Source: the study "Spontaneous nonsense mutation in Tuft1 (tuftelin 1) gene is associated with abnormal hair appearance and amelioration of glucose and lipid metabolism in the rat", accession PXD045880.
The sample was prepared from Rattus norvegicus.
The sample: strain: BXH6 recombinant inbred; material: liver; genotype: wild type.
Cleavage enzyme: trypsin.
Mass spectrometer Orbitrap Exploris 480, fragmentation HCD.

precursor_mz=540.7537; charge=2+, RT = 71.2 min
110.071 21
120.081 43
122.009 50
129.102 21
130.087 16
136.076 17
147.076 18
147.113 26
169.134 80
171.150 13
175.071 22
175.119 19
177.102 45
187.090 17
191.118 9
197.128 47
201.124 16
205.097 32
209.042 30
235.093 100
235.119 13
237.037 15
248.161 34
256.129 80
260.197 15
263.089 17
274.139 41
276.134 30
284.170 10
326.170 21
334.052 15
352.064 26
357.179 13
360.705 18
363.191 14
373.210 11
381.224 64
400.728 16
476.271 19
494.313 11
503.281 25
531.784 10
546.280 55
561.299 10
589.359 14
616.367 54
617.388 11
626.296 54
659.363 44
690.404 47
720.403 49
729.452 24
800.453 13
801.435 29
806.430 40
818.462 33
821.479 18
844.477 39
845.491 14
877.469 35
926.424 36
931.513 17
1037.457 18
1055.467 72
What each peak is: {"147.113": "y1", "260.197": "y2", "503.281": "y4", "616.367": "y5", "729.452": "y6", "844.477": "y7", "931.513": "y8", "237.037": "b2", "352.064": "b3", "129.102": "y1-H2O", "130.087": "y1-NH3", "334.052": "b3-H2O", "122.009": "a1", "209.042": "a2"}
Match: C[Methylthio]SDILNEIK (strong, 90%)
Modified residues: methylthio (MMTS) blocking on C1
Formula: C44H77N11O16S2
Error: -5.8 ppm
Backbone bonds with an ion: 7 of 8
Species: Rattus norvegicus